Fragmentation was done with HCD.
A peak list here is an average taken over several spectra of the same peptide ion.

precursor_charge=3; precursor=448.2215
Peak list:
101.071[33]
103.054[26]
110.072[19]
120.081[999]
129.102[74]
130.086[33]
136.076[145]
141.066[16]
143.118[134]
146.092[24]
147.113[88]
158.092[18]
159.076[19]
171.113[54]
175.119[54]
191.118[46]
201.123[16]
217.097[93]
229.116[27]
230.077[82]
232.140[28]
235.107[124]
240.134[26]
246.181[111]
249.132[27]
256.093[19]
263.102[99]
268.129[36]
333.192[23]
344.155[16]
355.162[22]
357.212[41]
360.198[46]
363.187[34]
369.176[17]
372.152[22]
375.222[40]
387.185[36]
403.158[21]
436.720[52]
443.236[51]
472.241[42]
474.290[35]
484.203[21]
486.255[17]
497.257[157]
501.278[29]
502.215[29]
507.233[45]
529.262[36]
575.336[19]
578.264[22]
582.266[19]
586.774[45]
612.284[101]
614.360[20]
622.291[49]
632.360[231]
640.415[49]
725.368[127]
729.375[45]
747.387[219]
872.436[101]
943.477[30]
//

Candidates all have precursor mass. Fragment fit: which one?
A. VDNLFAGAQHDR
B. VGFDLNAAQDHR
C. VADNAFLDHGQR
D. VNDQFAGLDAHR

Answer: C (VADNAFLDHGQR). Ion matches (b and y): 2 for A, 2 for B, 15 for C and 2 for D.

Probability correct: 99%
Fragment matches: 175.119 (y1); 360.198 (y3); 497.257 (y4); 249.132 (y4(2+)); 612.284 (y5); 725.368 (y6); 363.187 (y6(2+)); 872.436 (y7); 436.720 (y7(2+)); 943.477 (y8); 472.241 (y8(2+)); 529.262 (y9(2+)); 586.774 (y10(2+)); 622.291 (y11(2+)); 171.113 (b2); 158.092 (y1-NH3); 578.264 (y10-NH3(2+)); 268.129 (b3-H2O); 143.118 (a2); 201.123 (internal-LD-CO); 229.116 (internal-LD); 230.077 (internal-DN); 372.152 (internal-ADNA); 101.071 (Q immonium); 110.072 (H immonium); 120.081 (F immonium)